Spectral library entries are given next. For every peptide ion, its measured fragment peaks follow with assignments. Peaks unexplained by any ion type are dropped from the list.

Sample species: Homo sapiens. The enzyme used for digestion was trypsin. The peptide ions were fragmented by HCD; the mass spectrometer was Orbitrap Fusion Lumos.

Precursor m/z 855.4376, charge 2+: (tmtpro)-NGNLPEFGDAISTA
(120.081) 11 <F immonium>,
(161.092) 3 <internal-ST-CO>,
(171.076) 1 <internal-ST-H2O>,
(173.092) 3 <y2-H2O>,
(189.087) 6 <internal-ST>,
(191.103) 4 <y2>,
(199.108) 3 <internal-PE-CO>,
(201.123) 1 <internal-IS>,
(205.097) 1 <internal-FG>,
(227.102) 14 <internal-PE>,
(244.093) 1 <internal-GDA>,
(260.124) 3 <y3-H2O>,
(278.134) 2 <y3>,
(305.214) 1 <tag ion>,
(320.124) 8 <internal-FGD>,
(374.171) 6 <internal-PEF>,
(391.161) 4 <internal-FGDA>,
(419.258) 3 <b1>,
(431.193) 2 <internal-PEFG>,
(476.280) 1 <b2>,
(546.219) 28 <internal-PEFGD>,
(562.328) 2 <a3>,
(590.322) 31 <b3>,
(617.256) 10 <internal-PEFGDA>,
(675.411) 16 <a4>,
(686.379) 4 <b4-NH3>,
(703.406) 100 <b4>,
(800.458) 1 <b5>,
(901.507) 3 <a6>,
(912.475) 5 <b6-NH3>,
(929.501) 34 <b6>,
(1048.573) 2 <a7>,
(1076.569) 6 <b7>,
(1133.588) 2 <b8>,
(1231.593) 2 <b9-NH3>,
(1248.617) 12 <b9>,
(1291.660) 2 <a10>,
(1302.632) 1 <b10-NH3>,
(1319.655) 15 <b10>,
(1432.738) 3 <b11>
Certainty: very high

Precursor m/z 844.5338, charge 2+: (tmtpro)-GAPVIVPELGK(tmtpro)
(169.134) 2 <internal-PV-CO>,
(197.128) 2 <internal-PV>,
(305.214) 8 <tag ion>,
(310.212) 5 <internal-PVI>,
(340.186) 2 <internal-PEL>,
(362.236) 11 <b1>,
(405.278) 12 <a2>,
(433.273) 40 <b2>,
(451.320) 13 <y1>,
(508.342) 12 <y2>,
(530.327) 2 <b3>,
(601.400) 7 <a4>,
(621.425) 12 <y3>,
(629.394) 31 <b4>,
(714.483) 4 <a5>,
(742.478) 47 <b5>,
(813.551) 7 <a6>,
(829.510) 4 <y5-H2O>,
(841.547) 44 <b6>,
(847.521) 100 <y5>,
(946.589) 16 <y6>,
(1059.672) 9 <y7>,
(1067.641) 6 <b8>,
(1255.796) 14 <y9>
Certainty: very high